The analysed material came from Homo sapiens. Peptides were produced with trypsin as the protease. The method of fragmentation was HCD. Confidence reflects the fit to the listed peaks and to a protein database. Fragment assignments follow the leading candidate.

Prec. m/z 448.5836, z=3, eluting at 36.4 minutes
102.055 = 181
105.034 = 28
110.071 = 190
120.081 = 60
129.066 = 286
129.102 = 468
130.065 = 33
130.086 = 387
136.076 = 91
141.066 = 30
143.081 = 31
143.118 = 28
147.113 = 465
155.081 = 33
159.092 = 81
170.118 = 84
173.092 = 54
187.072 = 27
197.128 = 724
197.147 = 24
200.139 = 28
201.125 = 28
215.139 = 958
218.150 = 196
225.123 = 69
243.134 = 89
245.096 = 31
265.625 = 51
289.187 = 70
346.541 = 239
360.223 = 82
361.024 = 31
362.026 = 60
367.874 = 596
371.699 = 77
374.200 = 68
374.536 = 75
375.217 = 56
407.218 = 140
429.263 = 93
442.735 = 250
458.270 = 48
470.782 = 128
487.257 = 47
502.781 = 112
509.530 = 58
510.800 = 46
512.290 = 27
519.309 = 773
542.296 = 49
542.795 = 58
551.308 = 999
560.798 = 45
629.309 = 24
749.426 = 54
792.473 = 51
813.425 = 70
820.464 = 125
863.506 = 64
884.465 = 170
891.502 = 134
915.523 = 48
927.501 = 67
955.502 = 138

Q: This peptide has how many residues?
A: 12 residues.

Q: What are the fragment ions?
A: 147.11 [y1], 218.15 [y2], 289.19 [y3], 360.22 [y4], 429.26 [y8++], 502.78 [y9++], 551.31 [y10++], 367.87 [y10+++], 243.13 [b2], 129.10 [y1-H2O], 130.09 [y1-NH3], 200.14 [y2-H2O], 201.13 [y2-NH3], 470.78 [y9-CH4SO++], 519.31 [y10-CH4SO++], 542.80 [y10-NH3++], 225.12 [b2-H2O], 102.06 [a1], 215.14 [a2], 629.31 [int PM[Oxidation]ERV]

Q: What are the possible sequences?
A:
1) EIPM[Oxidation]ERVIAAAK, secure